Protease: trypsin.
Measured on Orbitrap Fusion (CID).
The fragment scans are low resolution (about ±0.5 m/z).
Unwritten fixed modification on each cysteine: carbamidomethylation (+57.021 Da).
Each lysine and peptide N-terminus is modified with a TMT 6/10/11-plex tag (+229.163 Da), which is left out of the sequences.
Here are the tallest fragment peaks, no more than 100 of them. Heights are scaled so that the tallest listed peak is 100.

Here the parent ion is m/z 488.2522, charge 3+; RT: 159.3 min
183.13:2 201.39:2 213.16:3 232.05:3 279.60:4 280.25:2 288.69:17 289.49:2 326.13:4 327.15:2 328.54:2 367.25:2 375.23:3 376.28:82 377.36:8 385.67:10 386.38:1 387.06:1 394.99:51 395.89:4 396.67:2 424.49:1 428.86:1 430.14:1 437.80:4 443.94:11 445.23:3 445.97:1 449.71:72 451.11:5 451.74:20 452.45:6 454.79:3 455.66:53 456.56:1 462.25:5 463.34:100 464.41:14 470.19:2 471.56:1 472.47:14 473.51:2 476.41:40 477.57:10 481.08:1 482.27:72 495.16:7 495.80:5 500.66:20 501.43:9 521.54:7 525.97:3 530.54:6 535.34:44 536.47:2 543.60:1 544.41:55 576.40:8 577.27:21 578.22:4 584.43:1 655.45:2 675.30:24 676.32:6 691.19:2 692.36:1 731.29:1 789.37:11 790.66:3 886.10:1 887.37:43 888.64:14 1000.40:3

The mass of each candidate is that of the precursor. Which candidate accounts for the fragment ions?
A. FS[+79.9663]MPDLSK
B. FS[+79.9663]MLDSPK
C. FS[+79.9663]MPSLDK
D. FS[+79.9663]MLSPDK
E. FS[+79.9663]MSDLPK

A
How many b and y ions does each candidate match? 12 for A, 8 for B, 7 for C, 6 for D and 7 for E.

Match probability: 99%
Peak identities: 376.28 y1, 463.34 y2, 576.40 y3, 288.69 y3^2+, 394.99 y5^2+, 675.30 b3, 887.37 b5, 1000.40 b6, 500.66 b6^2+, 445.23 y2-H2O, 385.67 y5-H2O^2+, 577.27 b3-H3PO4, 789.37 b5-H3PO4, 455.66 precursor-H3PO4^3+, 482.27 precursor-H2O^3+, 377.36 y1 iso1, 464.41 y2 iso1, 578.22 b3-H3PO4 iso1, 676.32 b3 iso1